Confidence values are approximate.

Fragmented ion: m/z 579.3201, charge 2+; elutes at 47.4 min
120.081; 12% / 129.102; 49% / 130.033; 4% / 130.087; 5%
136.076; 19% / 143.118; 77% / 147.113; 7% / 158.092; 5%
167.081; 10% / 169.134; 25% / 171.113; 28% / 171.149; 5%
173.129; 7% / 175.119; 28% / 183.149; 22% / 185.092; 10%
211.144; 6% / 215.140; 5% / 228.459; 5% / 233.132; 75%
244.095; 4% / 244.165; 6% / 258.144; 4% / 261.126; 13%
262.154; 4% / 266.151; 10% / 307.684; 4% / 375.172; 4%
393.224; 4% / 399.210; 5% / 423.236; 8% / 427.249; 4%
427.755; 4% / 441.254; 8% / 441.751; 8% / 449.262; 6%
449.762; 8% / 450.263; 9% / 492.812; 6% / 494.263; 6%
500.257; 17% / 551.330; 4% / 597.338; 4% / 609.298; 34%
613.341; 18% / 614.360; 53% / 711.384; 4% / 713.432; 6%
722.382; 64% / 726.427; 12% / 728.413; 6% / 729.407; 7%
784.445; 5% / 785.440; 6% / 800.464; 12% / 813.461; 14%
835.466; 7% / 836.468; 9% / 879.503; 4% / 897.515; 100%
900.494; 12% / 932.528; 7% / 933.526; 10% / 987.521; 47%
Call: M(ox)LPSVPATAVR
Reliability: 0.99
Matched intensity: 31% | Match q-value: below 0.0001 | Precursor neutral mass: 1156.626 Da | Order taken from the database: M1-L2, P6-V10
Ion assignments: 897.515 y9, 233.132 a2, 614.360 y6, 175.119 y1, 261.126 b2, 800.464 y8, 713.432 y7, 449.262 y9++, 158.092 y1-NH3, 597.338 y6-NH3, 307.684 y6++, 879.503 y9-H2O

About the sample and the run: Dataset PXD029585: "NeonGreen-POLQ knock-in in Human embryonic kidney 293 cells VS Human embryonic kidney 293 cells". The biological source of the sample is Homo sapiens. Nuclear extracts (5 mg) immunoprecipitated with mNeonGreen-Trap magnetic agarose beads, on-bead trypsin/LysC digestion, C18 StageTip desalting; label-free nanoLC-MS/MS on Orbitrap Exploris 480. Sample details: strain: HEK-293T; material: nuclear extract; extract: mNeonGreen-Trap immunoprecipitation. Enzyme used for proteolysis: trypsin. Data were collected with HCD fragmentation on Orbitrap Exploris 480.